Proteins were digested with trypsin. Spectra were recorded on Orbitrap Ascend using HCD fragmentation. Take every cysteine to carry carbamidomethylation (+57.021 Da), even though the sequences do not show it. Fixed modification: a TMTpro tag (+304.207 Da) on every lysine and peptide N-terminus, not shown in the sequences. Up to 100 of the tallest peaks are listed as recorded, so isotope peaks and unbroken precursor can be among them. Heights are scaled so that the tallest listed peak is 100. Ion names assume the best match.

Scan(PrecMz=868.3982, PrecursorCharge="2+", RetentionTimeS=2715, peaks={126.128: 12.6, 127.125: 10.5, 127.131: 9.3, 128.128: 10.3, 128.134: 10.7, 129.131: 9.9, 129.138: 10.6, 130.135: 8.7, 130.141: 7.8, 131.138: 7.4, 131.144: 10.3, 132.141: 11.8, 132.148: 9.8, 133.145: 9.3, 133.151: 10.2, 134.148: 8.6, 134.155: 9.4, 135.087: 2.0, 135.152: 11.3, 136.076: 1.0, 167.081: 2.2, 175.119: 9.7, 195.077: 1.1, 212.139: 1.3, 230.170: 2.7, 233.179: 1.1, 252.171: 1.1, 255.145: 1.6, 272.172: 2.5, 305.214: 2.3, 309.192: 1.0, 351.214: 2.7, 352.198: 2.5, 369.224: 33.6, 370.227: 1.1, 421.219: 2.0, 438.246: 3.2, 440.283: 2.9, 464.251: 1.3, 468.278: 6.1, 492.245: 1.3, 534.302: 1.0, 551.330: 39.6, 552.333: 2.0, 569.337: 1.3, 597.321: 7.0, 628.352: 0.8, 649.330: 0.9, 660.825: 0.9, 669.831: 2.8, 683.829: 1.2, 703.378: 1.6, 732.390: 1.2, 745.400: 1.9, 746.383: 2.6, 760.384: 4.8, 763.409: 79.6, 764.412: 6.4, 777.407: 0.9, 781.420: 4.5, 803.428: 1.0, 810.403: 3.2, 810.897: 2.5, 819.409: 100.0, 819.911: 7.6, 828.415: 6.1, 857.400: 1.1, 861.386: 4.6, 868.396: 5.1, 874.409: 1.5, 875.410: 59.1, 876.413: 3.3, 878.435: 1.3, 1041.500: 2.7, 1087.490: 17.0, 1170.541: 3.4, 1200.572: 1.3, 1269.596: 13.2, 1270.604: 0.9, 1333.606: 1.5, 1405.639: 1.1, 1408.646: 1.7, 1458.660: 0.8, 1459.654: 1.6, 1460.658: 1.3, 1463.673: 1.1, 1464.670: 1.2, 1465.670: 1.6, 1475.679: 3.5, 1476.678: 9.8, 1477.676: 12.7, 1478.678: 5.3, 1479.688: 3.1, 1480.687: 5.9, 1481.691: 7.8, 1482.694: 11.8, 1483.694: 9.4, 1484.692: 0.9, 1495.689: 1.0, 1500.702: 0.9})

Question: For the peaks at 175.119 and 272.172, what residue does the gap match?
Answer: Gap: 97.053 | Match: proline (P) | Residue mass: 97.053

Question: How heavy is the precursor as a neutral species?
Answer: Multiplying (m/z − 1.00728) by 2 gives a neutral mass of 1734.782 Da.

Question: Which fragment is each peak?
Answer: 175.119 = y1, 272.172 = y2, 369.224 = y3, 861.386 = y7, 468.278 = b1, 597.321 = b2, 760.384 = b3, 875.410 = b4, 1087.490 = b6, 1200.572 = b7, 255.145 = y2-NH3, 351.214 = y3-H2O, 352.198 = y3-NH3, 438.246 = y4-H3PO4, 551.330 = y5-H3PO4, 763.409 = y7-H3PO4, 878.435 = y8-H3PO4, 1041.500 = y9-H3PO4, 1170.541 = y10-H3PO4, 857.400 = b4-H2O, 1269.596 = b8-H3PO4, 440.283 = a1, 732.390 = a3, 819.409 = p-H3PO4²⁺, 868.396 = p²⁺, 136.076 = imm(Y), 305.214 = cleaved tag, 126.128 = tag reporter, 127.125 = tag reporter, 127.131 = tag reporter, 128.128 = tag reporter, 128.134 = tag reporter, 129.131 = tag reporter, 129.138 = tag reporter, 130.135 = tag reporter, 130.141 = tag reporter, 131.138 = tag reporter, 131.144 = tag reporter, 132.141 = tag reporter, 132.148 = tag reporter, 133.145 = tag reporter, 133.151 = tag reporter, 134.148 = tag reporter, 134.155 = tag reporter, 135.152 = tag reporter, 370.227 = y3 13C, 552.333 = y5-H3PO4 13C, 764.412 = y7-H3PO4 13C, 819.911 = p-H3PO4²⁺ 13C, 876.413 = b4 13C, 1270.604 = b8-H3PO4 13C

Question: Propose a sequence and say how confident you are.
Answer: YEYDPDIS(ph)PPR, 0.99

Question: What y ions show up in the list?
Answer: y1, y2, y3 and y7.